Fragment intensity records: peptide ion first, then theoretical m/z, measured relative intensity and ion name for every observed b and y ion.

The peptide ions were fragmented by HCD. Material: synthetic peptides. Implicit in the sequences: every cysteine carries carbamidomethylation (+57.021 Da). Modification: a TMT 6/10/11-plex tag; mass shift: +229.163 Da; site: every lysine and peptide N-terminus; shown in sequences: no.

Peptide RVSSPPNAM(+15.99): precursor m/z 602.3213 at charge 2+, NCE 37
• 166.053 → 31 <y1>,
• 237.090 → 15 <y2>,
• 330.206 → 7 <b4^2>,
• 378.732 → 20 <b5^2>,
• 386.271 → 9 <b1>,
• 427.258 → 35 <b6^2>,
• 448.186 → 4 <y4>,
• 484.280 → 100 <b7^2>,
• 485.340 → 2 <b2>,
• 519.798 → 37 <b8^2>,
• 545.239 → 15 <y5>,
• 572.372 → 6 <b3>,
• 659.404 → 25 <b4>,
• 756.457 → 1 <b5>,
• 853.509 → 2 <b6>,
• 967.552 → 37 <b7>,
• 1038.589 → 6 <b8>

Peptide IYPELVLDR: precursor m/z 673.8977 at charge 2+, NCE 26
• 175.119 → 100 <y1>,
• 290.146 → 4 <y2>,
• 343.254 → 63 <b1>,
• 403.230 → 3 <y3>,
• 502.774 → 2 <y8^2>,
• 506.318 → 42 <b2>,
• 603.370 → 2 <b3>,
• 615.382 → 24 <y5>,
• 732.413 → 26 <b4>,
• 841.478 → 39 <y7>,
• 845.497 → 20 <b5>,
• 944.565 → 25 <b6>,
• 1004.541 → 50 <y8>,
• 1057.650 → 7 <b7>,
• 1172.676 → 63 <b8>

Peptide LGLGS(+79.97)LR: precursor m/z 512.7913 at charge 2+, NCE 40
• 175.119 → 100 <y1>,
• 288.203 → 50 <y2>,
• 343.254 → 32 <b1>,
• 400.276 → 28 <b2>,
• 513.360 → 43 <b3>,
• 570.381 → 22 <b4>

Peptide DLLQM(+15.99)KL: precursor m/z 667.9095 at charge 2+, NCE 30
• 345.197 → 100 <b1>,
• 458.281 → 47 <b2>,
• 489.360 → 28 <y2>,
• 571.365 → 51 <b3>,
• 602.362 → 75 <b6^2>,
• 699.424 → 36 <b4>,
• 764.454 → 30 <y4>,
• 846.459 → 16 <b5>,
• 877.538 → 24 <y5>,
• 990.622 → 30 <y6>

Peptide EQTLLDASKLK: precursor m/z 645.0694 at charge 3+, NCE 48
• 359.213 → 100 <b1>,
• 376.276 → 71 <y1>,
• 423.812 → 4 <y3^2>,
• 467.328 → 4 <y4^2>,
• 487.271 → 78 <b2>,
• 489.360 → 46 <y2>,
• 502.847 → 28 <y5^2>,
• 588.319 → 81 <b3>,
• 616.903 → 5 <y7^2>,
• 701.403 → 46 <b4>,
• 814.487 → 14 <b5>,
• 929.514 → 45 <b6>,
• 933.650 → 6 <y4>,
• 1000.551 → 9 <b7>,
• 1004.687 → 5 <y5>,
• 1087.583 → 5 <b8>,
• 1119.714 → 5 <y6>,
• 1232.798 → 4 <y7>

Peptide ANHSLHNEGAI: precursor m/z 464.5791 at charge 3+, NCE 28
• 132.102 → 35 <y1>,
• 203.139 → 8 <y2>,
• 276.658 → 7 <b3^2>,
• 320.174 → 5 <b4^2>,
• 415.250 → 5 <b2>,
• 445.246 → 15 <b6^2>,
• 502.267 → 25 <b7^2>,
• 552.309 → 2 <b3>,
• 566.788 → 21 <b8^2>,
• 595.299 → 100 <b9^2>,
• 630.818 → 77 <b10^2>,
• 639.341 → 5 <b4>,
• 752.425 → 12 <b5>,
• 840.421 → 2 <y8>,
• 889.484 → 5 <b6>